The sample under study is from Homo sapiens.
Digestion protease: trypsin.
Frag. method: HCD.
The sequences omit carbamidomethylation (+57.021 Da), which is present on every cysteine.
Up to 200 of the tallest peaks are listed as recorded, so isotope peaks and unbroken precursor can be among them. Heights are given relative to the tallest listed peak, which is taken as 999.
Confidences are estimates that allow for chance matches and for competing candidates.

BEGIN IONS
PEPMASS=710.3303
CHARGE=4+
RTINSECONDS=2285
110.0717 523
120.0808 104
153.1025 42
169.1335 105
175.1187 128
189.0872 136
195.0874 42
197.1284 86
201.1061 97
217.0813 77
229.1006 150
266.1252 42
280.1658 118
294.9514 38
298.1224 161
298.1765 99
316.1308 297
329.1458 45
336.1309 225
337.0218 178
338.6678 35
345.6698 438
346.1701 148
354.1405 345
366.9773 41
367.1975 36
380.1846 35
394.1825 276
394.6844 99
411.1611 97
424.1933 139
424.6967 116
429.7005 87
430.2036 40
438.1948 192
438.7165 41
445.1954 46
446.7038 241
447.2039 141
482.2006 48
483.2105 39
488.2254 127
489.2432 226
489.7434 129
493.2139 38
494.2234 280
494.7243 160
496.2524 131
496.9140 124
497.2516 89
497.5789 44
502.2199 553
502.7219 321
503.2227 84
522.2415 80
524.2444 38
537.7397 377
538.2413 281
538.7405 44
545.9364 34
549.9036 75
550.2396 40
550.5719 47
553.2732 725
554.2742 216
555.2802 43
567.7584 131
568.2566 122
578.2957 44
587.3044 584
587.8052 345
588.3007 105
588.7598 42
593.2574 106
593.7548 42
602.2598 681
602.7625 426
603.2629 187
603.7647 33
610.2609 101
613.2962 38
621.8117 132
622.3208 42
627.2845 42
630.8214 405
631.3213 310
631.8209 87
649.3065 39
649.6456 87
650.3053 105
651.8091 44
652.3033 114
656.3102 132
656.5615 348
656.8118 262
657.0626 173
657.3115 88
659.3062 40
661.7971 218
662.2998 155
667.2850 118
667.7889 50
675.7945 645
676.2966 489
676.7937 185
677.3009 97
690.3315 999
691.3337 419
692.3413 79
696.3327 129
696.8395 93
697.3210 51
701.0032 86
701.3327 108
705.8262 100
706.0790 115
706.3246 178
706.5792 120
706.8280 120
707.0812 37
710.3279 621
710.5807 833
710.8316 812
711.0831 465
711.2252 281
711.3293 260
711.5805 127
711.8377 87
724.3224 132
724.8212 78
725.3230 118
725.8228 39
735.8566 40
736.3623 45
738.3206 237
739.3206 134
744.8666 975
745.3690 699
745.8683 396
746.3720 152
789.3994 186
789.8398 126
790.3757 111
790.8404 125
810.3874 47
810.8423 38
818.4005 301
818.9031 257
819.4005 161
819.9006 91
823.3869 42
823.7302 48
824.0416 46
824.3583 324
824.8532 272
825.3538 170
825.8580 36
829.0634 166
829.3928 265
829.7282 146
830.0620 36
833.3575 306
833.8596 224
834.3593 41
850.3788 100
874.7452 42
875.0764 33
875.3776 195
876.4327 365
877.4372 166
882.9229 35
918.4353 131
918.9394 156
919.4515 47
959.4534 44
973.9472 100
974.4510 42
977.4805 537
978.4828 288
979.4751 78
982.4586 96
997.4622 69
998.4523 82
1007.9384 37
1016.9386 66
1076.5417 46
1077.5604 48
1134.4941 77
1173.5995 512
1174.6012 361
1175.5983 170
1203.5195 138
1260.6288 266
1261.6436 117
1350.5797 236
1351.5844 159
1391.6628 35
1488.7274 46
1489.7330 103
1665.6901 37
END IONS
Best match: SEHGAQQHQAEFPMSPVTSVHGGTYR
Certainty: confident
Not ruled out: -
Chemical formula: C121H180N38O40S
Precursor mass error: -0.7 ppm
Measured neutral mass: 2837.292 Da
Stretches of unproven order: S1-E2, G23-Y25
What each peak is: 110.0717 [imm H] | 120.0808 [imm F] | 169.1335 [int PV-CO] | 175.1187 [y1] | 189.0872 [a2] | 195.0874 [int HG] | 197.1284 [int PV] | 201.1061 [int PM-CO] | 217.0813 [b2] | 229.1006 [int PM] | 266.1252 [int QH] | 280.1658 [int PVT-H2O] | 298.1224 [int PMS-H2O] | 298.1765 [int PVT] | 316.1308 [int PMS] | 329.1458 [int QAE] | 336.1309 [b3-H2O] | 345.6698 [y6^2+] | 346.1701 [y6^2+ M+1] | 354.1405 [b3] | 394.1825 [int QQH] | 411.1611 [b4] | 438.1948 [b8^2+] | 438.7165 [y8^2+] | 482.2006 [b5] | 483.2105 [b13^3+] | 489.2432 [y9^2+] | 489.7434 [y9^2+ M+1] | 493.2139 [b9-H2O^2+] | 496.2524 [y4] | 496.9140 [y14^3+] | 497.2516 [y14^3+ M+1] | 502.2199 [b9^2+] | 502.7219 [b9^2+ M+1] | 503.2227 [b9^2+ M+2] | 522.2415 [int QQHQ] | 537.7397 [b10^2+] | 538.2413 [b10^2+ M+1] | 538.7405 [b10^2+ M+2] | 545.9364 [y15^3+] | 553.2732 [y5] | 554.2742 [y5 M+1] | 555.2802 [y5 M+2] | 578.2957 [y11-H2O^2+] | 587.3044 [y11^2+] | 587.8052 [y11^2+ M+1] | 593.2574 [b11-H2O^2+] | 593.7548 [b11-H2O^2+ M+1] | 602.2598 [b11^2+] | 602.7625 [b11^2+ M+1] | 603.2629 [b11^2+ M+2] | 603.7647 [b11^2+ M+3] | 610.2609 [b6] | 621.8117 [y12-H2O^2+] | 630.8214 [y12^2+] | 631.3213 [y12^2+ M+1] | 631.8209 [y12^2+ M+2] | 656.3102 [y24^4+] | 656.5615 [y24^4+ M+1] | 656.8118 [y24^4+ M+2] | 657.0626 [y24^4+ M+3] | 667.2850 [b12-NH3^2+] | 667.7889 [b12-NH3^2+ M+1] | 675.7945 [b12^2+] | 676.2966 [b12^2+ M+1] | 676.7937 [b12^2+ M+2] | 677.3009 [b12^2+ M+3] | 690.3315 [y6] | 691.3337 [y6 M+1] | 692.3413 [y6 M+2] | 696.3327 [y13^2+] | 696.8395 [y13^2+ M+1] | 701.0032 [y19^3+] | 701.3327 [y19^3+ M+1] | 705.8262 [precursor-H2O^4+] | 706.0790 [precursor-NH3^4+] | 706.3246 [precursor-NH3^4+ M+1] | 706.5792 [precursor-NH3^4+ M+2] | 706.8280 [precursor-NH3^4+ M+3] | 710.3279 [precursor^4+] | 710.5807 [precursor^4+ M+1] | 710.8316 [precursor^4+ M+2] | 711.0831 [precursor^4+ M+3] | 724.3224 [b13^2+] | 724.8212 [b13^2+ M+1] | 725.3230 [b13^2+ M+2] | 725.8228 [b13^2+ M+3] | 735.8566 [y14-H2O^2+] | 736.3623 [y14-H2O^2+ M+1] | 738.3206 [b7] | 739.3206 [b7 M+1] | 744.8666 [y14^2+] | 745.3690 [y14^2+ M+1] | 745.8683 [y14^2+ M+2] | 746.3720 [y14^2+ M+3] | 789.3994 [y7] | 789.8398 [b14^2+] | 818.4005 [y15^2+] | 818.9031 [y15^2+ M+1] | 819.4005 [y15^2+ M+2] | 819.9006 [y15^2+ M+3] | 824.3583 [b15-H2O^2+] | 824.8532 [b15-H2O^2+ M+1] | 825.3538 [b15-H2O^2+ M+2] | 825.8580 [b15-H2O^2+ M+3] | 829.0634 [y23^3+] | 829.3928 [y23^3+ M+1] | 829.7282 [y23^3+ M+2] | 830.0620 [y23^3+ M+3] | 833.3575 [b15^2+] | 833.8596 [b15^2+ M+1] | 834.3593 [b15^2+ M+2] | 874.7452 [y24^3+] | 875.0764 [y24^3+ M+1] | 875.3776 [b8] | 876.4327 [y8] | 877.4372 [y8 M+1] | 882.9229 [y16^2+] | 918.4353 [y17^2+] | 918.9394 [y17^2+ M+1] | 973.9472 [y18-NH3^2+] | 974.4510 [y18-NH3^2+ M+1] | 977.4805 [y9] | 978.4828 [y9 M+1] | 1016.9386 [b19-NH3^2+] | 1076.5417 [y10] | 1173.5995 [y11] | 1174.6012 [y11 M+1] | 1175.5983 [y11 M+2] | 1203.5195 [b11] | 1260.6288 [y12] | 1350.5797 [b12] | 1351.5844 [b12 M+1] | 1391.6628 [y13] | 1488.7274 [y14]